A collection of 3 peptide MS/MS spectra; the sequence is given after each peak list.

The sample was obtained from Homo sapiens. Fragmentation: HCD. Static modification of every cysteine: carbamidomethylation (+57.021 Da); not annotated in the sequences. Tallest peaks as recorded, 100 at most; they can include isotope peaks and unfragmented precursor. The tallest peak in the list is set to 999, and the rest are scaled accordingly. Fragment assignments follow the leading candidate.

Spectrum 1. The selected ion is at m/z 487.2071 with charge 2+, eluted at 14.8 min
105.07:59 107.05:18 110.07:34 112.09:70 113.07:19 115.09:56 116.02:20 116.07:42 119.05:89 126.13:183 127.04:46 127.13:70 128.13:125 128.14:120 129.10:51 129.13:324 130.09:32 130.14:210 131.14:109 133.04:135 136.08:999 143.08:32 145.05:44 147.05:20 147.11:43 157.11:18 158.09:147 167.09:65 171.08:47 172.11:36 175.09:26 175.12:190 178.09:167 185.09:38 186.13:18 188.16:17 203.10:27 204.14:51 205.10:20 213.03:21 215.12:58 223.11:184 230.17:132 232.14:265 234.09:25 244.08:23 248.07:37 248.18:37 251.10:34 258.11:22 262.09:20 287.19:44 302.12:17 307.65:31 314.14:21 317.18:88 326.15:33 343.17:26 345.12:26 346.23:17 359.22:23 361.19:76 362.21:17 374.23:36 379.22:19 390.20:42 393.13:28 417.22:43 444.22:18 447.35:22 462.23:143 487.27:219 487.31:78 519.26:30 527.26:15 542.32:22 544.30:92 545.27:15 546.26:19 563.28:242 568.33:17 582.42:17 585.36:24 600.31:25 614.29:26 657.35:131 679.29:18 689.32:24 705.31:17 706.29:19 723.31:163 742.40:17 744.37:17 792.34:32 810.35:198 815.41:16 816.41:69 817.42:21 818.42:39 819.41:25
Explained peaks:
ion	m/z
immonium R-NH3	112.09
immonium C(cam)	133.04
immonium Y	136.08
y1-H2O	157.11
y1-NH3	158.09
y1	175.12
internal-TT-H2O	185.09
internal-TT	203.10
y2-NH3	215.12
a2	223.11
y2	232.14
internal-CT-CO	234.09
internal-CT-H2O	244.08
internal-SC	248.07
b2	251.10
internal-CT	262.09
y3-H2O	343.17
y3	361.19
b3-H2O	393.13
y4-H2O	444.22
y4	462.23
y5-H2O	545.27
y5-NH3	546.26
y5	563.28
y6-H2O	705.31
y6-NH3	706.29
y6	723.31
y7-H2O	792.34
y7	810.35
Putative IDs:
* YSCTTEGR	fairly high, 90%
Calculated monoisotopic mass: 972.3971 Da

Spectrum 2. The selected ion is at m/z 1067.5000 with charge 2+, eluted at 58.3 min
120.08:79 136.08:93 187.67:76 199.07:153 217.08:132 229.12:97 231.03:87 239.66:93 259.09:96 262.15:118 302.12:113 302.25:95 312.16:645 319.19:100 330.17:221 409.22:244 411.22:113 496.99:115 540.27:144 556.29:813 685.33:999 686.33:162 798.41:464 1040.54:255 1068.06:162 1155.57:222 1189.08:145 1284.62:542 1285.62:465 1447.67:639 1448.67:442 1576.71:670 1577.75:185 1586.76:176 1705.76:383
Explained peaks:
ion	m/z
immonium F	120.08
immonium Y	136.08
b2-H2O	199.07
b2	217.08
internal-VE	229.12
internal-EE	259.09
y2	262.15
b3-H2O	312.16
b3	330.17
y3	409.22
b4-H2O	411.22
b5-H2O	540.27
y4	556.29
y5	685.33
y5 M+1	686.33
y6	798.41
y8	1040.54
y9	1155.57
y10	1284.62
y10 M+1	1285.62
y11	1447.67
y11 M+1	1448.67
y12	1576.71
y13	1705.76
Putative IDs:
* ESIVEEYEDELIEFFSR	high, 99%
Calculated monoisotopic mass: 2132.9790 Da

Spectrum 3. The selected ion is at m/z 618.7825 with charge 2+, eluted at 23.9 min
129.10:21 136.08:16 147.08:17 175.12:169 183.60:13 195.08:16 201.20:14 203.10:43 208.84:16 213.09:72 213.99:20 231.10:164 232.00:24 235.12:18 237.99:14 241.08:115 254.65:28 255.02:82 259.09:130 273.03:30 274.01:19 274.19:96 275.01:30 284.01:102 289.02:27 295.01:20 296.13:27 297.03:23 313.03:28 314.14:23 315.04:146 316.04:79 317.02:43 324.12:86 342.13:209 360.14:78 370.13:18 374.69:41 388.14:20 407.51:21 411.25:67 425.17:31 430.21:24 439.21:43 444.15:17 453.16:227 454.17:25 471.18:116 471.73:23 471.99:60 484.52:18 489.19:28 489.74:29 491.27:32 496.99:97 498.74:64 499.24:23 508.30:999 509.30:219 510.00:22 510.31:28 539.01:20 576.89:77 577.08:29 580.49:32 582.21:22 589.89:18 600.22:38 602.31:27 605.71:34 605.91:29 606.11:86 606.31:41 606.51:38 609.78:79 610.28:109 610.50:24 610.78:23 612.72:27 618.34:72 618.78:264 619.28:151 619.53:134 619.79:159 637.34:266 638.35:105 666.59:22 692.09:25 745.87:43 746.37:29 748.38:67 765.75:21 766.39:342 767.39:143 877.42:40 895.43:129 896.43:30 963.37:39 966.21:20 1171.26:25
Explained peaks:
ion	m/z
y1	175.12
internal-ET-CO	203.10
a2	213.09
internal-ET	231.10
internal-PH	235.12
b2	241.08
internal-EE	259.09
y2	274.19
a3	314.14
b3-H2O	324.12
b3	342.13
internal-ETE	360.14
internal-EEE-H2O	370.13
y6-H2O^2+	374.69
internal-EEE	388.14
y3	411.25
y7-H2O^2+	439.21
b4-H2O	453.16
b4-H2O M+1	454.17
b4	471.18
internal-ETEE	489.19
y8-H2O^2+	489.74
y4-NH3	491.27
y8^2+	498.74
y8^2+ M+1	499.24
y4	508.30
y4 M+1	509.30
y4 M+2	510.31
b5-H2O	582.21
b5	600.22
precursor-H2O^2+	609.78
precursor-H2O^2+ M+1	610.28
precursor-H2O^2+ M+2	610.78
precursor^2+	618.78
precursor^2+ M+1	619.28
y5	637.34
y5 M+1	638.35
y6-H2O	748.38
y6	766.39
y6 M+1	767.39
y7-H2O	877.42
y7	895.43
y7 M+1	896.43
b8	963.37
Putative IDs:
* (-17.03)-QETEEEPHVR	high, 99%
Calculated monoisotopic mass: 1235.5418 Da